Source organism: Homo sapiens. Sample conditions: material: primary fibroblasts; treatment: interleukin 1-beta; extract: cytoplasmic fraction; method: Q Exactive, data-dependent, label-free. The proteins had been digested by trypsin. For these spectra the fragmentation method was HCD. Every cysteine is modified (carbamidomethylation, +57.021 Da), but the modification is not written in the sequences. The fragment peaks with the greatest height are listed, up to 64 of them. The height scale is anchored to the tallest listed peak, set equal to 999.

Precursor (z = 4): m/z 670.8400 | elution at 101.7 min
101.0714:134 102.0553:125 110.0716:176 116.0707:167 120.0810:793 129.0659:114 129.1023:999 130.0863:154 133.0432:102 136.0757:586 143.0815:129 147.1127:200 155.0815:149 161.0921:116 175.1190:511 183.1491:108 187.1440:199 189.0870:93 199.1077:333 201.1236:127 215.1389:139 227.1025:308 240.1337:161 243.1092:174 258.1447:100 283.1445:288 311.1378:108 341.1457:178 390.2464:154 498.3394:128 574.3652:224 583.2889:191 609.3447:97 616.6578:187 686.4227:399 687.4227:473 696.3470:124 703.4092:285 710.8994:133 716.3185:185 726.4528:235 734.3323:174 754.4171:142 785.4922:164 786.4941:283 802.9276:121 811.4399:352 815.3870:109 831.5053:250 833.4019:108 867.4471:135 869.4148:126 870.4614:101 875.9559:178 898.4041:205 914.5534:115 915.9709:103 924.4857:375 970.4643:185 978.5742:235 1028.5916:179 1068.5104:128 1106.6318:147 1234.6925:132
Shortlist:
1. EKEEFAVPENSSVQQFKEAISKR	90%
Precursor mass error: -7.3 ppm
Intensity explained: 48%
Cleavages seen: 15 of 22
From protein: Ubiquilin-2 (UBQLN2, Q9UHD9)
Protein's organism: Homo sapiens
Observed mass: 2679.331 Da
Order taken from the database: E1-K2, E3-A6, S12-V13, A19-I20, S21-K22
Peak annotations: y1 at 175.12; y3 at 390.25; y5 at 574.37; y6 at 703.41; y7 at 831.51; y8 at 978.57; y9 at 1106.63; y10 at 1234.69; y12++ at 710.90; y13++ at 754.42; y14++ at 811.44; y15++ at 875.96; y16++ at 924.49; y16+++ at 616.66; b2 at 258.14; b6 at 734.33; b7 at 833.40; y14-NH3++ at 802.93; y15-NH3++ at 867.45; y16-NH3++ at 915.97; b2-H2O at 240.13; b6-H2O at 716.32; b7-H2O at 815.39; a1 at 102.06; int. PE-CO at 199.11; int. IS at 201.12; int. PE at 227.10; int. PEN at 341.15; Q immonium at 101.07; F immonium at 120.08